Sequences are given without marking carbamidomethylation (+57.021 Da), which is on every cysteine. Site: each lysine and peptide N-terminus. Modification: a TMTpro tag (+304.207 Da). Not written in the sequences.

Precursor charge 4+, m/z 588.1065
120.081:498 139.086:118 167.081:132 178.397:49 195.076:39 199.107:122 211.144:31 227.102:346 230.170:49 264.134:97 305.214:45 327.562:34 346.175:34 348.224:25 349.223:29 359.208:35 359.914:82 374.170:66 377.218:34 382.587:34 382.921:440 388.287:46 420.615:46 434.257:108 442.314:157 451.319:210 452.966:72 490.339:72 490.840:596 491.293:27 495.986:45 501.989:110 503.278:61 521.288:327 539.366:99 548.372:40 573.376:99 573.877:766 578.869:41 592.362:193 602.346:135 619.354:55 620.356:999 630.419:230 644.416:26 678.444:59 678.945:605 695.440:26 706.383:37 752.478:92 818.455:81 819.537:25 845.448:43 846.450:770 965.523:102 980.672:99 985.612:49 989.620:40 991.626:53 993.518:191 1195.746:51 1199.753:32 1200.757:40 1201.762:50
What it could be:
  ESVPEFPLS[-18.0106]PPKK (fairly confident)
Calculated mass: 2348.3926 Da
Mass error: +1.8 ppm
Explained intensity: 87%
Bonds covered: 11 of 12
From protein: Stathmin (STMN1, P16949)
Position in protein: 30-42
Protein's organism: Homo sapiens
Neutral mass: 2348.397 Da
Matched peaks: 620.356 = b_3 | 846.450 = b_5 | 573.877 = y_5++ | 678.945 = y_7++ | 490.840 = y_3++ | 120.081 = F immonium | 382.921 = y_5+++ | 227.102 = internal PE | 521.288 = b_2 | 630.419 = y_6++ | 451.319 = y_1 | 592.362 = a_3 | 993.518 = b_6 | 442.314 = y_2++ | 602.346 = b_3-H2O | 167.081 = internal S[-18.0106]P | 199.107 = internal PE-CO | 139.086 = internal S[-18.0106]P-CO | 501.989 = y_8+++ | 434.257 = b_1 | 965.523 = a_6 | 980.672 = y_3 | 539.366 = y_4++ | 264.134 = internal S[-18.0106]PP | 752.478 = y_8++ | 359.914 = y_4+++ | 818.455 = a_5 | 452.966 = y_7+++ | 374.170 = internal PEF | 503.278 = b_2-H2O | 420.615 = y_6+++ | 305.214 = intact tag | 327.562 = y_3+++ | 377.218 = internal PLS[-18.0106]P | 211.144 = internal PL

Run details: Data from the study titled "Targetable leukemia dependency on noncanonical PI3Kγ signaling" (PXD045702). Sample: Homo sapiens. Sample details: extract: phosphopeptide enrichment (Fe-NTA). The digestion used trypsin. Run on Orbitrap Fusion Lumos, fragmented with HCD.